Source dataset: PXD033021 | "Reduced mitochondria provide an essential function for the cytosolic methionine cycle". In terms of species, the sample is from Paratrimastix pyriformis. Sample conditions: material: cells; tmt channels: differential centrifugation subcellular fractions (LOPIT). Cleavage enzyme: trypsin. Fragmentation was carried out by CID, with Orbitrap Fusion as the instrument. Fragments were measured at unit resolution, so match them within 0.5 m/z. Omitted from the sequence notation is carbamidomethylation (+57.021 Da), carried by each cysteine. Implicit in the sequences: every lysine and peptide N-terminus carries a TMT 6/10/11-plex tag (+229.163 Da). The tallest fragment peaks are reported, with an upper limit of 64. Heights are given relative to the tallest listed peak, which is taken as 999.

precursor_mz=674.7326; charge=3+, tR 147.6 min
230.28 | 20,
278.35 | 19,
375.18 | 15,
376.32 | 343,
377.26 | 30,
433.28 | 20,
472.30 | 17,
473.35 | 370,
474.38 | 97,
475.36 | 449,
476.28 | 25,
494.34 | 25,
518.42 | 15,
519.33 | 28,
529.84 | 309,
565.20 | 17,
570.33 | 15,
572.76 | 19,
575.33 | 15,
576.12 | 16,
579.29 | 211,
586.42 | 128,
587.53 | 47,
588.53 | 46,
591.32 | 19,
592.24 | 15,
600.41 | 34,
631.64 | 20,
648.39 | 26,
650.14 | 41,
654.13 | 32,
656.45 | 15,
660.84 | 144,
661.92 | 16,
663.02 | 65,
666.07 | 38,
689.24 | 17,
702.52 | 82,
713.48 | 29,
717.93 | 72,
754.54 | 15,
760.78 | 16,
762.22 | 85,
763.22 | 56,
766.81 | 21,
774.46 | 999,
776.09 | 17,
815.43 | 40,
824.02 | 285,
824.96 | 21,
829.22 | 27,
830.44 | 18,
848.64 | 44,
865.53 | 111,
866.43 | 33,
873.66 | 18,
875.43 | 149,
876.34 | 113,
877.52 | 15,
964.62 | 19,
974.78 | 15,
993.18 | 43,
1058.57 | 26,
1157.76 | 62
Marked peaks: y1 +K = 376.32, y2 +V = 475.36, y4 +NL = 702.52, y5 +Y = 865.53, y5++ = 433.28, b4 = 600.41, b5 +I = 713.48, b7++ +CN = 494.34, b8 +A = 1058.57, b8++ = 529.84, b9 +V = 1157.76, b9++ = 579.29, b10++ +Y = 660.84, b11++ +N = 717.93, b12++ +L = 774.46, b13++ +V = 824.02, y5-NH3 = 848.64, a3 = 473.35, y1 isotope = 377.26, y2 isotope = 476.28, y5 isotope = 866.43
Possible identities:
1) TLGVICNAVYNLVK - almost certain, 99%
Modifications: only the fixed ones; Theoretical neutral mass: 2021.1749 Da; Share of listed intensity explained: 71%; Protein match: Exocyst complex component Sec6 (PAPYR_9640, A0ABQ8UBJ6); Species: Paratrimastix pyriformis; Observed mass: 2021.176 Da